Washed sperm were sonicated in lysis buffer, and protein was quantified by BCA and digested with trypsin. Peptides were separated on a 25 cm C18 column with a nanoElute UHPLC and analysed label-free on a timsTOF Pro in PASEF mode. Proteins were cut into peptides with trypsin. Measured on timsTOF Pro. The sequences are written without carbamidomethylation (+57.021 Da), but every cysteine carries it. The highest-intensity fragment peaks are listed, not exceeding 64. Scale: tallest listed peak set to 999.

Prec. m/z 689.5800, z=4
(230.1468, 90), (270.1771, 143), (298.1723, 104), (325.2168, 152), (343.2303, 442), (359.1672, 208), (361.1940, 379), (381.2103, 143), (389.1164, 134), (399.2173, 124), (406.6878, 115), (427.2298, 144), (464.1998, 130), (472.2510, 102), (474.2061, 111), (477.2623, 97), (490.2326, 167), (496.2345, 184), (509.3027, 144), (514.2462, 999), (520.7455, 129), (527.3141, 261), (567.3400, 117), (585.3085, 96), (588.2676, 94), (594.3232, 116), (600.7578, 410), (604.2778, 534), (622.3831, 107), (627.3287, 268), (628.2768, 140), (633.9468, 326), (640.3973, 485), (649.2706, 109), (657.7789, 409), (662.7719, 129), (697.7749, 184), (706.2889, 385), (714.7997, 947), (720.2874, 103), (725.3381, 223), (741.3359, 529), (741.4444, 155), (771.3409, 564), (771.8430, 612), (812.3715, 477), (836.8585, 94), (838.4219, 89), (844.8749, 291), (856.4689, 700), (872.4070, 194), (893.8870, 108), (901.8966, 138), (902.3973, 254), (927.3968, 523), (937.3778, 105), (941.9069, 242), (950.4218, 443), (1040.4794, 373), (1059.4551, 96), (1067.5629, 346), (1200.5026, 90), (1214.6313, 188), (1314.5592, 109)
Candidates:
1) TKIPSITDPNFINNCLDAHNEWR, probability 0.99
Modified residues: only the fixed ones
Chemical formula: C120H183N35O38S
Error: -10.0 ppm
Bonds covered: 19 of 22
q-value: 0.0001
Observed mass: 2754.291 Da
Residues whose order the peaks leave open: T1-K2, P4-S5, W22-R23
Peaks accounted for: 230.1468 = b2 | 298.1723 = internal-IPS | 325.2168 = b3-H2O | 343.2303 = b3 | 359.1672 = internal-PNF | 361.1940 = y2 | 389.1164 = internal-NNC | 399.2173 = internal-PSIT | 406.6878 = y6++ | 464.1998 = y7++ | 472.2510 = internal-PNFI | 477.2623 = b9++ | 490.2326 = y3 | 509.3027 = b5-H2O | 514.2462 = internal-PSITD | 520.7455 = y8++ | 527.3141 = b5 | 600.7578 = y9++ | 604.2778 = y4 | 622.3831 = b6-H2O | 633.9468 = y15+++ | 640.3973 = b6 | 649.2706 = y10-NH3++ | 657.7789 = y10++ | 706.2889 = y11-NH3++ | 714.7997 = y11++ | 741.3359 = y5 | 741.4444 = b7 | 771.3409 = y12++ | 771.8430 = y12++ isotope | 812.3715 = y6 | 844.8749 = y13++ | 856.4689 = b8 | 901.8966 = y14++ | 902.3973 = y14++ isotope | 927.3968 = y7 | 941.9069 = y15-NH3++ | 950.4218 = y15++ | 1040.4794 = y8 | 1067.5629 = b10 | 1200.5026 = y9 | 1214.6313 = b11 | 1314.5592 = y10